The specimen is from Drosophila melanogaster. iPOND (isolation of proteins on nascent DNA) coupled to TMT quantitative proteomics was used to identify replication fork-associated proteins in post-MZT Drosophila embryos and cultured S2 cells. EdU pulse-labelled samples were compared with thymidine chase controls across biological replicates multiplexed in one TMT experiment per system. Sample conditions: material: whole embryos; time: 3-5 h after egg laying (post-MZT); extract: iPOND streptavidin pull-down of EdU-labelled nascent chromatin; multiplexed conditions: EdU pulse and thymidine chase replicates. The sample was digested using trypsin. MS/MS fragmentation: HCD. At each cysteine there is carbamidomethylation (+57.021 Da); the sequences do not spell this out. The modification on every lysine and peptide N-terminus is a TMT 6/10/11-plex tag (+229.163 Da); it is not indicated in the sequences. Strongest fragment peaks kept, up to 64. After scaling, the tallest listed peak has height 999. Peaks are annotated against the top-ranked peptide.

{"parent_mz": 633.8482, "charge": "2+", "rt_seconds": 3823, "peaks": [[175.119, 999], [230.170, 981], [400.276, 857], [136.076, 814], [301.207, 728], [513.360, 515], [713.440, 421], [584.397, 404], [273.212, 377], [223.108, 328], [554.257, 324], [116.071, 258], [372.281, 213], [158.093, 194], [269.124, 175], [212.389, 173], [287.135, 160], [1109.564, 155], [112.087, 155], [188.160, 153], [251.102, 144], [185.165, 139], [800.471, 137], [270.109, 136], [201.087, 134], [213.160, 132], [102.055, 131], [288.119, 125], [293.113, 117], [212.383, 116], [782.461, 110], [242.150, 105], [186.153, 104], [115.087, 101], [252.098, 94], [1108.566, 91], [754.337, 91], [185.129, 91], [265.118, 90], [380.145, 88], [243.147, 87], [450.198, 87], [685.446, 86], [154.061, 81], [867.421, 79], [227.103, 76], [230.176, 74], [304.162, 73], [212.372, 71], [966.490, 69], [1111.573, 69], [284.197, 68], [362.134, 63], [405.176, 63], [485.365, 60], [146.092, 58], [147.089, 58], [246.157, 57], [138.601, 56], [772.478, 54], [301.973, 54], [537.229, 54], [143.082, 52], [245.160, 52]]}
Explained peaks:
ion	m/z
y1+	175.12
cleaved tag	230.17
b2+	400.28
imm. Y	136.08
b1+	301.21
b3+	513.36
b5+	713.44
b4+	584.40
a1+	273.21
int(SY-CO)	223.11
y4+	554.26
a2+	372.28
y1-NH3+	158.09
y2-NH3+	287.14
imm. R-NH3	112.09
int(SY)	251.10
int(VI-CO)	185.17
b6+	800.47
int(AES-H2O)	270.11
int(AE)	201.09
int(VI)	213.16
imm. E	102.06
int(AES)	288.12
int(YE)	293.11
b6-H2O+	782.46
y6+	754.34
int(IA)	185.13
int(YE-CO)	265.12
int(ESY)	380.15
y3-NH3+	450.20
a5+	685.45
y7+	867.42
y2+	304.16
y8+	966.49
int(VIA)	284.20
int(ESY-H2O)	362.13
a3+	485.37
a6+	772.48
y4-NH3+	537.23
Interpretation: AVIAESYER
Estimated probability: 99%
Modified residues: only the fixed ones
Formula: C53[13C]4H92N13[15N]O18
Monoisotopic mass: 1265.6819 Da
Share of listed intensity explained: 80%
Bonds covered: 8 of 8
Precursor neutral mass: 1265.682 Da
Order not shown by the fragments: none